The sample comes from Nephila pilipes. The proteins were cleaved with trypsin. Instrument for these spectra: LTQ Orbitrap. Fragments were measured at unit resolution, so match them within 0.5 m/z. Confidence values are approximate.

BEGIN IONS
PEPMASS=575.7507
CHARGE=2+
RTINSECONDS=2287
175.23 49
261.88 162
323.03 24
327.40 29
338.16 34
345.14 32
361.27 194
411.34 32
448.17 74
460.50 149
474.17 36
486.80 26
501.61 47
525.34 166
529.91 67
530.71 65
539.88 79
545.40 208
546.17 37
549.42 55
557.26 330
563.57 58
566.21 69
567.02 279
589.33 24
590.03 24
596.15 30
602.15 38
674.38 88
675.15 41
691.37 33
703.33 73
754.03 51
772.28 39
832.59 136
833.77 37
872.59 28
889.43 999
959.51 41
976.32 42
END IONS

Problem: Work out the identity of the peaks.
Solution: [(175.23, "y1+"), (261.88, "b2+"), (361.27, "y2+"), (448.17, "b4+"), (460.50, "y3+"), (525.34, "y8++"), (567.02, "parent-H2O++"), (589.33, "y4+"), (674.38, "b6-NH3+"), (691.37, "b6+"), (703.33, "y5+"), (772.28, "b7-H2O+"), (832.59, "y6+"), (833.77, "y6+ iso1"), (889.43, "y7+"), (959.51, "b8-NH3+"), (976.32, "b8+")]

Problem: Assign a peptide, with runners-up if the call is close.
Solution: TC(+57.02)GENEVWR [secure, 99%]

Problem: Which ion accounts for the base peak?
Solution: m/z 889.43, ion y7+, the last 7 residues (GENEVWR), charge 1+.

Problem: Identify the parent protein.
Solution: TIL domain-containing protein (NPIL_282441, A0A8X6N0H9), residues 104 to 112.

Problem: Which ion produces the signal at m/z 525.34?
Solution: Ion: y8++. m/z: 525.34. Corresponds to the last 8 residues (CGENEVWR), charge 2+.

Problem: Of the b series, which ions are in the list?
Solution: b2, b4, b6 and b8.